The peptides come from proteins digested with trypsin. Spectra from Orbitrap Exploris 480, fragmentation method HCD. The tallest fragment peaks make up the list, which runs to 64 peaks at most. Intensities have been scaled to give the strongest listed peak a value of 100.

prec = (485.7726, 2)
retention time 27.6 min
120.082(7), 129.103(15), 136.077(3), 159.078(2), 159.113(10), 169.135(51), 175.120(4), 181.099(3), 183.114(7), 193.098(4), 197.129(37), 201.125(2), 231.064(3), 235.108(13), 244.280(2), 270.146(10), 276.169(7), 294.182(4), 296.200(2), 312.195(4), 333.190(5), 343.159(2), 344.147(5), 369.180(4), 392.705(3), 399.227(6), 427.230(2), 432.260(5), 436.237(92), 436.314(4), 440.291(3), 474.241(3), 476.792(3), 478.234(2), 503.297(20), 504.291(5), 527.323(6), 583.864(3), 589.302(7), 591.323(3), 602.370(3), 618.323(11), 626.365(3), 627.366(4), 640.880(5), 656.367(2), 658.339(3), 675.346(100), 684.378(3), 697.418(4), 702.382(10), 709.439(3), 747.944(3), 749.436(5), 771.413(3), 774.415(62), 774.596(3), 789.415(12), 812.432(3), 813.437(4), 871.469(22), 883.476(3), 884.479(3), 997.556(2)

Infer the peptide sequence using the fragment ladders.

Precursor m/z 485.7726 at 2+ works out to 969.531 Da neutral mass.

For the y series, read from the C-terminus and start from water plus a proton (19.018):
y1 175.120: +156.102 = R
y3 333.190: +158.070 = possibly A + S, or G + T (order not shown)
y4 432.260: +99.070 = V
y5 503.297: +71.037 = A
y6 618.323: +115.026 = D
y7 675.346: +57.023 = G
y8 774.415: +99.069 = V
y9 871.469: +97.054 = P
Subtract the last y ion from the whole peptide (MH+): 99.07 = V

b-ion ladder, read starting at the N-terminus, from a single proton (1.007):
b2 197.129: +196.122 = possibly P + V (order not shown)
b3 296.200: +99.071 = V

These steps get as far as VPVGDAV<gap 158.070>R, leaving the gaps open.

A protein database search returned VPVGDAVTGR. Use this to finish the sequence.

158.070: TG, 158.069 by calculation
Peptide mass: 969.524 Da (calculated).

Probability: 0.99
Ion assignments:
mz,ion
159.078,internal TG
169.135,a2
175.120,y1
183.114,internal VT-H2O
197.129,b2
201.125,internal VT
296.200,b3
333.190,y3
369.180,internal PVGD
427.230,y9-H2O++
432.260,y4
436.237,y9++
503.297,y5
618.323,y6
675.346,y7
774.415,y8
871.469,y9